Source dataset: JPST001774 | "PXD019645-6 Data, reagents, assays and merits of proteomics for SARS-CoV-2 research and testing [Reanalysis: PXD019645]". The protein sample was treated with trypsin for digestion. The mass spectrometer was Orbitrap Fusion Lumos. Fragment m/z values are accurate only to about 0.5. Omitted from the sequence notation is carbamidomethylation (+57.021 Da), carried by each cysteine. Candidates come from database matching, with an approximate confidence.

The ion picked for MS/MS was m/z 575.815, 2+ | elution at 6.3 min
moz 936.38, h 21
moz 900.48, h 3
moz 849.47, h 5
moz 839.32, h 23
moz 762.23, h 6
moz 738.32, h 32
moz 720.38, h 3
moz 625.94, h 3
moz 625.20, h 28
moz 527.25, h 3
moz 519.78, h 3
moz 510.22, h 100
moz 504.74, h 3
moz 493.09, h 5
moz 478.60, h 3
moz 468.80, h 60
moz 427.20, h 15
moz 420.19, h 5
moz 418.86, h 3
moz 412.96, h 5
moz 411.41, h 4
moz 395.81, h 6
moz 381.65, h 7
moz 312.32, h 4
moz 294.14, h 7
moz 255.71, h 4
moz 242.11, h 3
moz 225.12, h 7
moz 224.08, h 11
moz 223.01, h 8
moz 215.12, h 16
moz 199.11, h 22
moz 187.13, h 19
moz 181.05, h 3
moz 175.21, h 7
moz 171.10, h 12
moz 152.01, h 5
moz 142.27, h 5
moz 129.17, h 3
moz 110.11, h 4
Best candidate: LTPTLDPTHR
Assignment confidence: 0.99
Not ruled out: n/a
Modified residues: none
Intensity explained: 64%
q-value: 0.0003
Neutral mass: 1149.615 Da
Residues the ladder does not order: L1-T2, P7-R10
Labelled peaks:
- 510.22: y4
- 625.20: y5
- 738.32: y6
- 420.19: y7^2
- 936.38: y8
- 468.80: y8^2
- 215.12: b2
- 493.09: y4-NH3
- 187.13: a2
- 839.32: y7 or b8
- 110.11: Imm-H